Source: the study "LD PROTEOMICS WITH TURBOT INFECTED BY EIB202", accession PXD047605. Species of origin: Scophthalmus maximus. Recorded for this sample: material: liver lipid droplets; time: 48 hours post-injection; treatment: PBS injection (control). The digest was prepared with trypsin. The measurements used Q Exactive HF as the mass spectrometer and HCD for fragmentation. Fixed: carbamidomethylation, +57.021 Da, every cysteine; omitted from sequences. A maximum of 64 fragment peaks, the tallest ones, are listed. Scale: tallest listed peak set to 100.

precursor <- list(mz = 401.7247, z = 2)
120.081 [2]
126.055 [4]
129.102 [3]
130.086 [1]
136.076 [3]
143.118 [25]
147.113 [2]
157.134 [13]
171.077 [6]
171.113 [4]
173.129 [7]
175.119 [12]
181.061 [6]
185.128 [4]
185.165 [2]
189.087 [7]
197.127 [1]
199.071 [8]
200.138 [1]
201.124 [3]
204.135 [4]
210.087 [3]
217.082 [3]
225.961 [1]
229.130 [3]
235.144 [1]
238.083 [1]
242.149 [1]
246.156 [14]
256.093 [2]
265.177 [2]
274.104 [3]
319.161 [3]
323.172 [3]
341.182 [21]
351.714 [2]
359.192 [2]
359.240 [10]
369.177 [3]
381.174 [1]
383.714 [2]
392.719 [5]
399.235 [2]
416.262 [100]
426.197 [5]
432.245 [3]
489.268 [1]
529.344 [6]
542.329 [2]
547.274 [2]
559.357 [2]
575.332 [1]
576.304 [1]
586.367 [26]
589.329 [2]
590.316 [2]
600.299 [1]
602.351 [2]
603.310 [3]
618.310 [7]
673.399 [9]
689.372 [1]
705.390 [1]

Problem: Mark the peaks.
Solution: 175.119 y1; 246.156 y2; 359.240 y3; 416.262 y4; 529.344 y5; 265.177 y5²⁺; 586.367 y6; 673.399 y7; 217.082 b2; 274.104 b3; 229.130 y2-NH3; 399.235 y4-NH3; 199.071 b2-H2O; 256.093 b3-H2O; 369.177 b4-H2O; 426.197 b5-H2O; 189.087 a2; 392.719 p-H2O²⁺; 143.118 GI-CO internal; 157.134 LA-CO internal; 171.113 GI internal; 185.128 LA internal; 242.149 GLA internal

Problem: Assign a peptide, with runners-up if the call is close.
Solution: ESGIGLAR
Certainty: confident

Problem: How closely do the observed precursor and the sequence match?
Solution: Calculation gives m/z 401.7245, hence an error of +0.5 ppm.

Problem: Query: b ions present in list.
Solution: b2 and b3.

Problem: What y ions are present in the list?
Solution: y1, y2, y3, y4, y5, y6 and y7.